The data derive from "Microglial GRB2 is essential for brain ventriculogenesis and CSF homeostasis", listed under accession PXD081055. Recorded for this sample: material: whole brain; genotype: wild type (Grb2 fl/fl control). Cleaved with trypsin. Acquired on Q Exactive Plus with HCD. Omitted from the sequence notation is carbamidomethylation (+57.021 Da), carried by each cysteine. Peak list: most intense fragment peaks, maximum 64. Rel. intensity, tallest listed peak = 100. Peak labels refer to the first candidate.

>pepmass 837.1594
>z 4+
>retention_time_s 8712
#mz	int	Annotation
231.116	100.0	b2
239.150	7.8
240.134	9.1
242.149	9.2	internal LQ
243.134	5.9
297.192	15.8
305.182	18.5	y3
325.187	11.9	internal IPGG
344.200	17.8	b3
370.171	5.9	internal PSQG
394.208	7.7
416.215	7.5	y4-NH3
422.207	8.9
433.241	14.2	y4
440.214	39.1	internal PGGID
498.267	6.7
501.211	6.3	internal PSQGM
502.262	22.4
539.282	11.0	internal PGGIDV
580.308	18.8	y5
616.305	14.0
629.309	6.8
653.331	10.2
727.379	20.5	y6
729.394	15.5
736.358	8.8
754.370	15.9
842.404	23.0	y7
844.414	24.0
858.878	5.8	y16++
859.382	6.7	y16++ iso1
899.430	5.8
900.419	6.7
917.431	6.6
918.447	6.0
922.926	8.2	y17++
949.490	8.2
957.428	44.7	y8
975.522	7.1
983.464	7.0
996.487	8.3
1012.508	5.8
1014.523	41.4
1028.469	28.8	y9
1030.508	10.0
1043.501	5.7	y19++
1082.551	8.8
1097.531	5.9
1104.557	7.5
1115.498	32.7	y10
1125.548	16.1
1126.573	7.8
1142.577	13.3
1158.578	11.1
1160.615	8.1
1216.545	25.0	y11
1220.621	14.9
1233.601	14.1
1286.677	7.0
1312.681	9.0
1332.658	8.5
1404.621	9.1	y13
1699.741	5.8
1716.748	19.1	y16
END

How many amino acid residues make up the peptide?
31 residues long.

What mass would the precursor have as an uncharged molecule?
Evaluating 4 × (m/z − 1.00728) gives 3344.608 Da.

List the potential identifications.
MVIPGGIDVNTYLQKPSQGMTSADDFFQGTK (prob. 0.99)

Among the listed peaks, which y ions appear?
y3, y4, y5, y6, y7, y8, y9, y10, y11, y13, y16, y17 and y19.

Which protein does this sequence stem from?
Dihydropyrimidinase-related protein 1 (Crmp1, P97427), residues 64 to 94.